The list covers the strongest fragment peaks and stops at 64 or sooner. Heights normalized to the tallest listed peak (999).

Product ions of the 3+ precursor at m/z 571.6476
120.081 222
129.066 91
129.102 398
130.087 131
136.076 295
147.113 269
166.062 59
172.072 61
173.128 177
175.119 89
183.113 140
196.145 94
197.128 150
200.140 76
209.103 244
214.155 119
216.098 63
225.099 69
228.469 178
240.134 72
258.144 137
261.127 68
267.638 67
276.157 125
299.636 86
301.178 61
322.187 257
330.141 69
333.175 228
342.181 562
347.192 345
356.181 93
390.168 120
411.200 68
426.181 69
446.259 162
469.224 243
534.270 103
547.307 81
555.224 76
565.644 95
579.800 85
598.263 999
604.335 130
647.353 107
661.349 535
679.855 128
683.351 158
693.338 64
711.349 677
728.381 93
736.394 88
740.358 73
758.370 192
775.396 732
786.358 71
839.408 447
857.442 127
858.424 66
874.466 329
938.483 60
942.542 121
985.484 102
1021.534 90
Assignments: 147.113 (y1) | 874.466 (y7) | 1021.534 (y8) | 579.800 (y9++) | 679.855 (y11++) | 736.394 (y12++) | 129.102 (y1-H2O) | 130.087 (y1-NH3) | 258.144 (y2-NH3) | 857.442 (y7-NH3) | 661.349 (b11-H2O++) | 775.396 (b13-NH3++) | 214.155 (a2) | 565.644 (precursor-H2O+++) | 120.081 (imm. F)
Peptide candidates:
1) QIILSHFEDKQVQK - 90%
Modifications: none; Chemical formula: C77H125N21O23; Precursor mass error: -2.8 ppm; Share of listed intensity explained: 30%; Bonds covered: 6 of 13; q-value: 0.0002; Source protein: Bifunctional 3'-5' exonuclease/ATP-dependent helicase WRN (WRN, Q14191); Taxon: Homo sapiens; Precursor neutral mass: 1711.921 Da
Probably co-isolated: AHLM[Oxidation]EIQVNGGTVAEK (3+, m/z 571.63): 209.103 (b2) | 276.157 (y2) | 322.187 (b3) | 347.192 (y3) | 446.259 (y4) | 469.224 (b4) | 547.307 (y5) | 598.263 (b5) | 604.335 (y6) | 711.349 (b6) | 839.408 (b7) | 938.483 (b8)

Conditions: Organism(s): Homo sapiens. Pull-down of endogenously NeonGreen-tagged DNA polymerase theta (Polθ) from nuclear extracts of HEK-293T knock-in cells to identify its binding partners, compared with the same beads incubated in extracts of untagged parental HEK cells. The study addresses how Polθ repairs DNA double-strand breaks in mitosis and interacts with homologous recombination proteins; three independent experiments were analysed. Recorded for this sample: strain: HEK-293T; material: nuclear extract; extract: mNeonGreen-Trap immunoprecipitation. For digestion, trypsin was used. The instrument was Orbitrap Exploris 480, and the fragmentation method was HCD.